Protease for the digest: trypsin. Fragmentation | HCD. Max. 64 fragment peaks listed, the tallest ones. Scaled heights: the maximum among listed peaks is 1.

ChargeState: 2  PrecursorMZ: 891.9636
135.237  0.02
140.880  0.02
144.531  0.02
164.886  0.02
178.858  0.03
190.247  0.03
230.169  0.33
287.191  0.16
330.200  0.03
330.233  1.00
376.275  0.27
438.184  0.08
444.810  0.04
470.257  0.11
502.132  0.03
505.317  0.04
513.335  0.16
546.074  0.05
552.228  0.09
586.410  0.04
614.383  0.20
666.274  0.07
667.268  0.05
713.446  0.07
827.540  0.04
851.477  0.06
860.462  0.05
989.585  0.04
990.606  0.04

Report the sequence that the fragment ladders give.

Neutral precursor mass: 1781.913 Da, from m/z 891.9636 at charge 2+.

y ladder, starting at 19.018 for water plus a proton, read from the C-terminus:
y1 376.275: +357.257 = K(+229.16)
y2 513.335: +137.060 = H
y3 614.383: +101.048 = T
y4 713.446: +99.063 = V
y6 989.585: +276.139 = a gap that fits L/I + Y (order open)
Step from the final y ion to the whole peptide (MH+): 793.33 = an unread stretch

b series, N-terminal residue first, counted from a proton (1.007):
b1 287.191: +286.184 = G with the terminal +229.16
b2 438.184: +150.993 = C(+47.98)
b3 552.228: +114.044 = N
b4 666.274: +114.046 = N

From b 666.274, y 989.585 and the neutral mass: 128.07 = Q

These singly charged ions give only part of the sequence: [+229.1629]-GC[+47.9847]NNQ(276.139 Da)VTHK[+229.1629].

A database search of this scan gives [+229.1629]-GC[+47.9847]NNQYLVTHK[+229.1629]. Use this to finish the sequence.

Gap 276.139 -> YL (276.147)
The peptide's calculated mass is 1781.914 Da.

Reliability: 0.90
Peaks accounted for: {"intact tag": 230.169, "y1": 376.275, "y3": 614.383, "y2": 513.335, "b1": 287.191, "b3": 552.228, "b2": 438.184, "b4": 666.274, "y4": 713.446, "y6": 989.585}